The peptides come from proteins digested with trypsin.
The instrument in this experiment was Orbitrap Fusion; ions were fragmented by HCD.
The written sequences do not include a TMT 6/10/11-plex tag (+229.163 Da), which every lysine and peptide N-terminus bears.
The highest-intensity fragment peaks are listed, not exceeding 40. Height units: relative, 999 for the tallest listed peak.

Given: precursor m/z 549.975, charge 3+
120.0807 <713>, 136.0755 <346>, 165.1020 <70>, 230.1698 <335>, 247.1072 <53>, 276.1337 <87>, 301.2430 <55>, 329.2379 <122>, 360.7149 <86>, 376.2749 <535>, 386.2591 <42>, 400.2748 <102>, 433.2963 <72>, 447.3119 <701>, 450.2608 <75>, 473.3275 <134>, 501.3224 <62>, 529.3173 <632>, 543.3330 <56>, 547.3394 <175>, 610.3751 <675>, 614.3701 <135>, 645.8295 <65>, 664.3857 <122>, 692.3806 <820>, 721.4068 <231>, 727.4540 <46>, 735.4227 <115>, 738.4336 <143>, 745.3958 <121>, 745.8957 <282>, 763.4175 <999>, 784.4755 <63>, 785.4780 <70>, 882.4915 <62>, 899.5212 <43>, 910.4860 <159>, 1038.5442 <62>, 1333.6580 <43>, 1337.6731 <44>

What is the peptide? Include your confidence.
VAEYAFQYAK (prob. 0.99)

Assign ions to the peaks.
763.4175: b5, 692.3806: b4, 120.0807: immonium F, 447.3119: y2, 610.3751: y3, 529.3173: b3, 376.2749: y1, 136.0755: immonium Y, 230.1698: intact tag, 721.4068: y4-NH3, 910.4860: b6, 738.4336: y4, 329.2379: b1, 664.3857: a4, 735.4227: a5, 400.2748: b2, 276.1337: internal FQ, 1038.5442: b7, 882.4915: a6, 501.3224: a3, 301.2430: a1

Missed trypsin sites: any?
Count: 0.

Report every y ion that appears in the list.
y1, y2, y3 and y4.